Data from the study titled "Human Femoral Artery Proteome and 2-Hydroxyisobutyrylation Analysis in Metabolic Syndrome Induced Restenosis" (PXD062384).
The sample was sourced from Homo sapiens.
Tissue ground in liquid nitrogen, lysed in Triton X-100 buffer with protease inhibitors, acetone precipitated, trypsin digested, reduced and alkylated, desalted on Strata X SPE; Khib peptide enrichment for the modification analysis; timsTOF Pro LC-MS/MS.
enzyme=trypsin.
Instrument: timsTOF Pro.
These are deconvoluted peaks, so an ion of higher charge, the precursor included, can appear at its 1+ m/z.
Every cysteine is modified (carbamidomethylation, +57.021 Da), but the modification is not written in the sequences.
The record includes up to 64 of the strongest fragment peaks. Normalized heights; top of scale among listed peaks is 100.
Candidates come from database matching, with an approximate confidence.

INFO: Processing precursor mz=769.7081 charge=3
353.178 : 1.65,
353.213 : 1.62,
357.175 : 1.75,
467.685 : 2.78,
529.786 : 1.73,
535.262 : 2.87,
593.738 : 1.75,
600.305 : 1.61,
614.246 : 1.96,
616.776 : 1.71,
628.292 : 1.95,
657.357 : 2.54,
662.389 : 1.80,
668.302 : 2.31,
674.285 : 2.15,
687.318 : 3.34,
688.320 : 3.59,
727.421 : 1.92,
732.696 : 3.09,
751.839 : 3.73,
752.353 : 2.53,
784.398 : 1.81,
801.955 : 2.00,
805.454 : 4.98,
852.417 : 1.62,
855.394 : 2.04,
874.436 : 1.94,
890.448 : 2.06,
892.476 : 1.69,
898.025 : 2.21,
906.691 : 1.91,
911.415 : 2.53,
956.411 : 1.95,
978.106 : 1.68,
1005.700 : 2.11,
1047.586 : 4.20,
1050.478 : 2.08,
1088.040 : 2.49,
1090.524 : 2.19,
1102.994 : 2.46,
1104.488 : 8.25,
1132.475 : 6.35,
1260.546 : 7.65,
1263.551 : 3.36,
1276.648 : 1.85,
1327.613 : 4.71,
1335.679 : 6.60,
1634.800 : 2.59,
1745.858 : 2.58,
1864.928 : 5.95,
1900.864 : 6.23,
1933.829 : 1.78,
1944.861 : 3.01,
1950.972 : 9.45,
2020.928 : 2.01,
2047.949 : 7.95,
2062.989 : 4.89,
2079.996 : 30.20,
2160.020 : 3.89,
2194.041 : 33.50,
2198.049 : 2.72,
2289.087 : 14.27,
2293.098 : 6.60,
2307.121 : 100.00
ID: unidentified
Neutral mass: 2306.102 Da